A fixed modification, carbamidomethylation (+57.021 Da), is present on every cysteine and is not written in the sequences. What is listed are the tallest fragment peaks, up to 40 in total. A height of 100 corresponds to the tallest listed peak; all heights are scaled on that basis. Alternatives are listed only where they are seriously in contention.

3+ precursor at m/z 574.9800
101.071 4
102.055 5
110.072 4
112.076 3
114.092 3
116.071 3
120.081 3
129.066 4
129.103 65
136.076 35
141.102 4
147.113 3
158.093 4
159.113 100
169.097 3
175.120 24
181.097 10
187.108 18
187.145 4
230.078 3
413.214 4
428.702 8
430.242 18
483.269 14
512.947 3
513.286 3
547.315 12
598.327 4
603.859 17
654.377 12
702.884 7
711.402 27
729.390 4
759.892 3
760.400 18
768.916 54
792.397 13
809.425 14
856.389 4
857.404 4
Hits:
1. SVDNTIKRPNPAPGTR 99%
Modified residues: none | Elemental formula: C72H123N25O24 | Order not fixed by the main ion series: S1-V2, P9-N10, P11-A12, P13-T15
Fragment matches:
101.071 4 ?
102.055 5 ?
110.072 4 ?
112.076 3 ?
114.092 3 ?
116.071 3 ?
120.081 3 ?
129.066 4 ?
129.103 65 ?
136.076 35 ?
141.102 4 ?
147.113 3 ?
158.093 4 y1-NH3+
159.113 100 a2+
169.097 3 b2-H2O+
175.120 24 y1+
181.097 10 ?
187.108 18 b2+
187.145 4 ?
230.078 3 internal-DN
413.214 4 y4-NH3+
428.702 8 ?
430.242 18 y4+
483.269 14 y9++
512.947 3 y14+++
513.286 3 y14+++ isotope
547.315 12 y10++
598.327 4 y6+
603.859 17 y11++
654.377 12 y12++
702.884 7 y13-NH3++
711.402 27 y13++
729.390 4 ?
759.892 3 ?
760.400 18 y14-NH3++
768.916 54 y14++
792.397 13 y8-NH3+
809.425 14 y8+
856.389 4 ?
857.404 4 ?

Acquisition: The sample was prepared from Homo sapiens. Sample conditions: material: peripheral blood mononuclear cells; treatment: untreated control; extract: nuclear proteins; method: Q Exactive LC-MS/MS. MS/MS fragmentation: HCD.